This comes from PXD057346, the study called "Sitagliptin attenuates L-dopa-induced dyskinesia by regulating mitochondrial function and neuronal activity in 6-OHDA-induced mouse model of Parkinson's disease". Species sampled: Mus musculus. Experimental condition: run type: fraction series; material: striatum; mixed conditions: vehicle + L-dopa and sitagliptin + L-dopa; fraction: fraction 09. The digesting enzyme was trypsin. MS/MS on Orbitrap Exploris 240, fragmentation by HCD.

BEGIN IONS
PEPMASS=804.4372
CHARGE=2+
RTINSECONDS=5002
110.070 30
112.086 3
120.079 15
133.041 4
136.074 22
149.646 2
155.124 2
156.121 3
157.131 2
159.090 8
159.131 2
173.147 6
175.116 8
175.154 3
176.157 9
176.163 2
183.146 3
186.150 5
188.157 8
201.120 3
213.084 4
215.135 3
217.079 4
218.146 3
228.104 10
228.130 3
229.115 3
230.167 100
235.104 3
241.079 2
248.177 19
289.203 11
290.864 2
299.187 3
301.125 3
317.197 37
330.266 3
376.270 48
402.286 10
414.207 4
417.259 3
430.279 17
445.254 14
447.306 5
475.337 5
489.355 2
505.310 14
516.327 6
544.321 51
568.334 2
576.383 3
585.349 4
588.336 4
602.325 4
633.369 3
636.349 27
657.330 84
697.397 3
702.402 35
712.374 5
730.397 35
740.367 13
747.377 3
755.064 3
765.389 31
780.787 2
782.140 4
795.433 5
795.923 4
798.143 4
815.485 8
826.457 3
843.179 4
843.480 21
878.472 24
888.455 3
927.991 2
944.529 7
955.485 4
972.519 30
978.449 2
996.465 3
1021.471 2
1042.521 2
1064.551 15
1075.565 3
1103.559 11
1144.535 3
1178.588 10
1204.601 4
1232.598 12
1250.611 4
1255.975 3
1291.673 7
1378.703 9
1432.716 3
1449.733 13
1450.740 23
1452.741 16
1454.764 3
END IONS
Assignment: [+229.1629]-SLNWLEMEK[+229.1629]
Probability correct: 99%
Mods: a TMT 6/10/11-plex tag on the N-terminus and a TMT 6/10/11-plex tag on K9; Mass error: -12.2 ppm; Matched intensity: 58%; Bond coverage: 8 of 8; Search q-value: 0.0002; Protein: Proteasome assembly chaperone 2 (Psmg2, Q9EST4); Residues: 157-165; Taxon: Mus musculus; Residues whose order the peaks leave open: none
Ion assignments: 159.090 imm W, 228.130 internal LN, 230.167 whole tag, 289.203 a1, 301.125 internal NW, 317.197 b1, 376.270 y1, 402.286 a2, 414.207 internal LNW, 430.279 b2, 505.310 y2, 516.327 a3, 544.321 b3, 636.349 y3, 702.402 a4, 730.397 b4, 747.377 y4-18, 765.389 y4, 795.433 prec-18^2+, 795.923 prec-17^2+, 815.485 a5, 826.457 b5-17, 843.480 b5, 878.472 y5, 944.529 a6, 955.485 b6-17, 972.519 b6, 1064.551 y6, 1075.565 a7, 1103.559 b7, 1178.588 y7, 1204.601 a8, 1232.598 b8, 1291.673 y8